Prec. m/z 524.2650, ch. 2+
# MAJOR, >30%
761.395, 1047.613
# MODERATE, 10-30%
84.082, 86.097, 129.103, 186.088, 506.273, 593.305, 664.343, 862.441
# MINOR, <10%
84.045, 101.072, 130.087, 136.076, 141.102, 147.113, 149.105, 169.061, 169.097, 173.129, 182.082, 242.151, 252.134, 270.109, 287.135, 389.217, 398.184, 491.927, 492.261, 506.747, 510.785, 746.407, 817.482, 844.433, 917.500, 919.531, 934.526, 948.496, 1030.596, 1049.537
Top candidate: GQTPASPARY
Probability correct: 99%
Precursor mass error: +0.9 ppm
Intensity explained: 55%
Cleavages seen: 6 of 9
Order not shown by the fragments: G1-Q2, P7-R9
Peak identities:
y1+: 182.082
y4+: 506.273
y5+: 593.305
y6+: 664.343
y7+: 761.395
y8+: 862.441
b2+: 186.088
b3+: 287.135
y8-H2O+: 844.433
b2-NH3+: 169.061
b3-NH3+: 270.109
internal PA-CO: 141.102
internal PA: 169.097
immonium Q-NH3: 84.045
immonium Q: 101.072
immonium Y: 136.076

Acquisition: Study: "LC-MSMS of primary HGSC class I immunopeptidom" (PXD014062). The specimen is from Homo sapiens. Protease: none. Acquisition instrument: Q Exactive HF.